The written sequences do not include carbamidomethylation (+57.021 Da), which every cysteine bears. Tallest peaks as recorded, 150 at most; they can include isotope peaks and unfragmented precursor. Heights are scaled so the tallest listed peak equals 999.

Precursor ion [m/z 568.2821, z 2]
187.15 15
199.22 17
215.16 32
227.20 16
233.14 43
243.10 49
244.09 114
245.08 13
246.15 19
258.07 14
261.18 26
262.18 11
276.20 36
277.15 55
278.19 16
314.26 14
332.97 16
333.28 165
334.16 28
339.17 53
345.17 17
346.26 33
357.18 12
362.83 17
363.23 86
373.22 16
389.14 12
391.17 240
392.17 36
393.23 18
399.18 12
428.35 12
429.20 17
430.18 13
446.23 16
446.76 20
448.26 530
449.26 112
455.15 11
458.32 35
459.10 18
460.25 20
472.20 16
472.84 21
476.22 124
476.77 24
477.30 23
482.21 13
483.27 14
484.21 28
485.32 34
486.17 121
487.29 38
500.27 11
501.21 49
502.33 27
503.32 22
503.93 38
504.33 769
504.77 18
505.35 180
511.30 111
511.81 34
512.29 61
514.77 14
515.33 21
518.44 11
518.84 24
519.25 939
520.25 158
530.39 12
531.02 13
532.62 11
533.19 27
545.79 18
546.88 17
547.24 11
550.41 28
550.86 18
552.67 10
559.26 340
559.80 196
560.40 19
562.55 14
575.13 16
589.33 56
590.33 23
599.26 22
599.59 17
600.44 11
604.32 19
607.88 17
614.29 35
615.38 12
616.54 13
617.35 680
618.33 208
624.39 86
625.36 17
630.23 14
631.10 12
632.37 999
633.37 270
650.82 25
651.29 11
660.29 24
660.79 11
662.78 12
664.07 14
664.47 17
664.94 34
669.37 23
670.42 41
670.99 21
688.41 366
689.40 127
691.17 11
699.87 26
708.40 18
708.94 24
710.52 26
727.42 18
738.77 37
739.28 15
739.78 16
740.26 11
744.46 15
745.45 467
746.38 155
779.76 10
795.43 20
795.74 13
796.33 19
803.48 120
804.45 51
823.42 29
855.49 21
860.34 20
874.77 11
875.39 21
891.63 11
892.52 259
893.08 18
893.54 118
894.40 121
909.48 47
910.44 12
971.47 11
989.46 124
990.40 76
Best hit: GGEFLIADGEK (confident, 99%)
Mods: none; Chemical formula: C50H78N12O18; Matched intensity: 72%; Source protein: TauD/TfdA-like domain-containing protein (AB1Y20_019247, A0AB34JVA2); Residues: 212-222
Marked peaks:
244.09  b3+
276.20  y2+
333.28  y3+
363.23  a4+
391.17  b4+
392.17  b4+ 13C
448.26  y4+
449.26  y4+ 13C
486.17  b5-H2O+
487.29  b5-H2O+ 13C
501.21  y5-H2O+
504.33  b5+
511.30  y9++
519.25  y5+
520.25  y5+ 13C
559.26  prec-H2O++
589.33  a6+
599.26  b6-H2O+
614.29  y6-H2O+
617.35  b6+
618.33  b6+ 13C
632.37  y6+
633.37  y6+ 13C
670.42  b7-H2O+
688.41  b7+
689.40  b7+ 13C
745.45  y7+
746.38  y7+ 13C
803.48  b8+
804.45  b8+ 13C
892.52  y8+
989.46  b10+
990.40  b10+ 13C

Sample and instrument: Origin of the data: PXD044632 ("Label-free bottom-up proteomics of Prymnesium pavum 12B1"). Sample organism: Prymnesium parvum. Conditions of this sample: strain: 12B1; material: lyophilized cell pellet; extract: tryptic peptides (urea/SDS lysate). The digesting enzyme was trypsin. Data were collected with CID fragmentation on Orbitrap Fusion. The fragment scans are low resolution (about ±0.5 m/z).